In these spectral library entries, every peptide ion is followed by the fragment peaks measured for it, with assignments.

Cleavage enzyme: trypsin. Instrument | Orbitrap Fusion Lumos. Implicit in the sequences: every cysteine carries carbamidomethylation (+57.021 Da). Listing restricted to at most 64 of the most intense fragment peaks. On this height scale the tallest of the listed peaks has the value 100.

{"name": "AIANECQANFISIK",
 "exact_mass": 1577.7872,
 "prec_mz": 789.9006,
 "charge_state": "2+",
 "peakList": [[129.10, 7.79, "y1-H2O+"], [130.09, 10.80, "y1-NH3+"], [133.04, 4.69, "imm C(cam)"], [141.07, 8.01], [147.11, 30.08, "y1+"], [157.13, 100.00, "a2+"], [169.06, 7.17], [173.13, 5.68], [185.13, 59.28, "b2+"], [186.09, 21.73, "internal-AN"], [216.10, 5.19, "internal-NE-CO"], [226.08, 4.90, "internal-NE-H2O"], [244.09, 10.70, "internal-NE"], [256.17, 14.53, "b3+"], [260.20, 12.92, "y2+"], [272.07, 5.58], [289.10, 9.08, "internal-CQ"], [297.12, 6.06, "internal-ANE-H2O"], [298.10, 11.08], [315.13, 22.84, "internal-ANE"], [325.19, 8.85], [333.16, 7.54, "internal-ANF"], [347.23, 64.84, "y3+"], [360.13, 6.03, "internal-CQA"], [369.14, 7.23], [370.21, 5.27, "b4+"], [386.17, 4.31], [400.13, 7.05], [404.12, 6.48, "internal-NEC"], [454.23, 4.29], [458.13, 4.51], [460.31, 27.05, "y4+"], [474.18, 4.97, "internal-CQAN"], [475.16, 5.03, "internal-ANEC"], [482.22, 5.90, "b5-NH3+"], [499.25, 8.95, "b5+"], [515.26, 5.62], [586.19, 7.12], [603.22, 5.61], [604.22, 6.81], [607.38, 21.88, "y5+"], [621.25, 8.05], [721.42, 31.25, "y6+"], [732.27, 8.11], [792.46, 48.02, "y7+"], [803.33, 4.39], [847.30, 4.63], [864.33, 5.50], [903.49, 16.67, "y8-NH3+"], [918.34, 4.65], [920.52, 30.37, "y8+"], [935.37, 5.86], [1031.43, 4.24], [1063.52, 7.84, "y9-NH3+"], [1080.55, 58.79, "y9+"], [1191.58, 8.59, "y10-H2O+"], [1209.59, 20.34, "y10+"], [1219.58, 4.91], [1306.61, 4.65, "y11-NH3+"], [1323.63, 16.89, "y11+"], [1334.60, 5.05], [1377.65, 7.05, "y12-NH3+"], [1394.67, 19.07, "y12+"], [1405.64, 5.52]]}
Reliability: 0.99

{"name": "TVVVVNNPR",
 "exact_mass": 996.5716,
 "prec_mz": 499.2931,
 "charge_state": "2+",
 "peakList": [[100.24, 1.32], [101.07, 3.23], [110.07, 5.36], [129.10, 5.89], [136.08, 2.38], [140.08, 2.03], [171.15, 13.41, "internal-VV-CO"], [173.13, 83.33, "a2+"], [175.12, 20.87, "y1+"], [178.21, 4.31], [199.14, 9.04, "internal-VV"], [201.12, 44.27, "b2+"], [217.49, 2.65], [255.15, 5.08, "y2-NH3+"], [272.17, 6.16, "y2+"], [300.19, 14.44, "b3+"], [335.19, 2.88], [342.18, 4.60], [343.17, 6.43], [371.19, 2.86], [383.71, 18.24], [383.76, 3.49], [385.19, 6.48], [386.22, 4.27, "y3+"], [402.22, 3.41], [436.19, 2.97], [439.24, 9.63], [457.25, 3.00], [465.22, 2.85], [481.26, 17.60], [482.24, 22.29], [483.22, 3.05], [587.90, 2.65], [599.33, 58.29, "y5+"], [669.37, 6.83], [698.39, 60.19, "y6+"], [711.99, 2.61], [766.42, 6.18], [797.46, 100.00, "y7+"]]}
Reliability: 0.99